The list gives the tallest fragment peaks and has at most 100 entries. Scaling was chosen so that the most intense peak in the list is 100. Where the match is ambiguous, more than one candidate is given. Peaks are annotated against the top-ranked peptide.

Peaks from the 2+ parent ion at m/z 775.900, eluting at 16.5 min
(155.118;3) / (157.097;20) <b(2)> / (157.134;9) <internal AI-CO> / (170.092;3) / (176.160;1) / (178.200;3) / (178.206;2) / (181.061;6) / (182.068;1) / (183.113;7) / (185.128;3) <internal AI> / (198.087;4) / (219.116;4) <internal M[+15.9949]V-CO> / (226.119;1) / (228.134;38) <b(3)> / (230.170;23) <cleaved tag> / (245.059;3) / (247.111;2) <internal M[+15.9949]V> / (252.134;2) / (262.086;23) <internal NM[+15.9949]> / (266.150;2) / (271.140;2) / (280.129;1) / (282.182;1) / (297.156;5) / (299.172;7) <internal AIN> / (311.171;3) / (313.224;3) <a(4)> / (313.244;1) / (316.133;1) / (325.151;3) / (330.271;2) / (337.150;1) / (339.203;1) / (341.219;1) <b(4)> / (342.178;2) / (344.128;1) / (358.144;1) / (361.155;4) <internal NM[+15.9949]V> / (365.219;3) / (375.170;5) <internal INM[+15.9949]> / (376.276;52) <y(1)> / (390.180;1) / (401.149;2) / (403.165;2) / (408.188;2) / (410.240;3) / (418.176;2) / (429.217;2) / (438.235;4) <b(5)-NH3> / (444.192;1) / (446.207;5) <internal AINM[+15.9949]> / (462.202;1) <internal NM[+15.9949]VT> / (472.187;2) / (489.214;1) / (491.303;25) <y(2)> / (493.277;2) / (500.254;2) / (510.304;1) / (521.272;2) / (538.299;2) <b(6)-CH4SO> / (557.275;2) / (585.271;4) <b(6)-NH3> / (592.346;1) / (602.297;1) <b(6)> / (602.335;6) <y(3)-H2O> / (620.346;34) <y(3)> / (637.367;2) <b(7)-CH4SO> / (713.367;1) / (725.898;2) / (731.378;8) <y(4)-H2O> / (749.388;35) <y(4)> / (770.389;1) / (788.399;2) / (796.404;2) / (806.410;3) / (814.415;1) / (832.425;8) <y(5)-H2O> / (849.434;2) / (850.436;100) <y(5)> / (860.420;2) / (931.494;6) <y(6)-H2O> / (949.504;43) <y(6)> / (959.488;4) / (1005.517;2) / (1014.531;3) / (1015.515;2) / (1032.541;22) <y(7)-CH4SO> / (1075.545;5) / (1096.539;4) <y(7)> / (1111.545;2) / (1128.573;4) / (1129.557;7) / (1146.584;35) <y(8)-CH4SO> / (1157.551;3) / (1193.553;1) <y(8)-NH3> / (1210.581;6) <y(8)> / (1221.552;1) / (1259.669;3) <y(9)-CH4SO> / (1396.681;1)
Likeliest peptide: GVAINM[+15.9949]VTEEDK[+229.1629], 0.99
Modifications: oxidation on M6 and a TMT 6/10/11-plex tag on K12
Elemental formula: C62[13C]4H112N15[15N]O24S
Matched intensity: 79%
Bond coverage: 10 of 11
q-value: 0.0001
Protein's organism: Mus musculus
Residues whose order the peaks leave open: G1-V2

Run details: Species sampled: Mus musculus. Conditions of this sample: run type: fraction series; material: liver; genotype: Hlcs floxed; time: 24 h fasted; tmt mix: eGFP-injected control and iCre-injected Hlcs liver knockout; fraction: 1. The enzyme used for digestion was trypsin. Instrument and fragmentation method: Orbitrap Fusion Lumos, HCD.